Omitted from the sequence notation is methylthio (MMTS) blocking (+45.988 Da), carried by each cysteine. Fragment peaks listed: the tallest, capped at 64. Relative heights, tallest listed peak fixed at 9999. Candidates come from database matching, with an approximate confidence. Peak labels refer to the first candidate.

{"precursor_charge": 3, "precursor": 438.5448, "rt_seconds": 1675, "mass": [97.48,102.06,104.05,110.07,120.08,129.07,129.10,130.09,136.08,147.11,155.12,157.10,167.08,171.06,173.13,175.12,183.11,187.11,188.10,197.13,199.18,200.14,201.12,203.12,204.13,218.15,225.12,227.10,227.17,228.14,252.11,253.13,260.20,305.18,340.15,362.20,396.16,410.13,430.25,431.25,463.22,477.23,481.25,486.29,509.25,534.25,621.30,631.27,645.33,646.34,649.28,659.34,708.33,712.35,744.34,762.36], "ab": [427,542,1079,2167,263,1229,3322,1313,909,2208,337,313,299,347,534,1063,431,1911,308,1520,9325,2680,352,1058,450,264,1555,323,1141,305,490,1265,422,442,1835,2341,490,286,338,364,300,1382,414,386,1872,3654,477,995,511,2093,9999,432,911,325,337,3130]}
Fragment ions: 175.12 is y1, 463.22 is y4, 621.30 is y6, 708.33 is y7, 252.11 is b2, 396.16 is b4, 509.25 is b5, 762.36 is b8-18, 481.25 is a5, 110.07 is imm H
Suggested sequence: HNSGLPSSANSSR
Certainty: 0.90
Mass error: +0.4 ppm
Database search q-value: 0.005
Protein match: HMG2-induced ER-remodeling protein 1 (HER1, Q12276)
Position in protein: 1112-1124

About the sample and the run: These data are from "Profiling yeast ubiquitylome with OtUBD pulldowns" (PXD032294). Organism: Saccharomyces cerevisiae. The proteins had been digested by trypsin. The peptides were measured on Q Exactive.